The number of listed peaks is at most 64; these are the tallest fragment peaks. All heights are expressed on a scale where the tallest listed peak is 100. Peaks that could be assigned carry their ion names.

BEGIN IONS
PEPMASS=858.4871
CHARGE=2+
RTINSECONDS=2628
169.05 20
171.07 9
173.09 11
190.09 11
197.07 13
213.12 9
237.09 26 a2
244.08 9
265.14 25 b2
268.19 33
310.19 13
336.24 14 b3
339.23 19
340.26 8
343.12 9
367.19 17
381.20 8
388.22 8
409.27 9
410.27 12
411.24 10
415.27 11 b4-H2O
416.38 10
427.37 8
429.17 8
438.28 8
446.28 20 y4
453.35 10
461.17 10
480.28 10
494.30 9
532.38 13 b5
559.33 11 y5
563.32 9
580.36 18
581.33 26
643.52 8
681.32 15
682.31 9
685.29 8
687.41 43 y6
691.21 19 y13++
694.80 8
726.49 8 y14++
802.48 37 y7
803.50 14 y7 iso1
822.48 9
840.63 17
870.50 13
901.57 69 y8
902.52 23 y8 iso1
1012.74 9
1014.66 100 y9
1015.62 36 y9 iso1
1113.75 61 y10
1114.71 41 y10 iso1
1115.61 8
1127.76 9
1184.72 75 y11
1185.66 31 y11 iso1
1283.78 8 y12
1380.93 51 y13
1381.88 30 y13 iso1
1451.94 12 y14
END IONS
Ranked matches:
1. TYAPVAVLVDQLGTIR - 0.99
Mods: none; Molecular formula: C78H130N20O23; Calculated mass: 1714.9618 Da; Bonds covered: 11 of 15; Order taken from the database: T1-Y2, G13-R16

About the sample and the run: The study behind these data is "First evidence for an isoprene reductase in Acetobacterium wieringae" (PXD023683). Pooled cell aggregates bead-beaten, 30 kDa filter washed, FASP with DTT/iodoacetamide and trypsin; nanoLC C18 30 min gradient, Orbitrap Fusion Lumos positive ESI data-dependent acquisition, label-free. Sample conditions: organism: enrichment culture (Acetobacterium wieringae and Comamonas sp.); material: cells; medium: H2/bicarbonate minimal medium; treatment: no isoprene; time: 10 days. The peptides come from proteins digested with trypsin. Data were collected with HCD fragmentation on Orbitrap Fusion Lumos. Fragment m/z values are accurate only to about 0.5.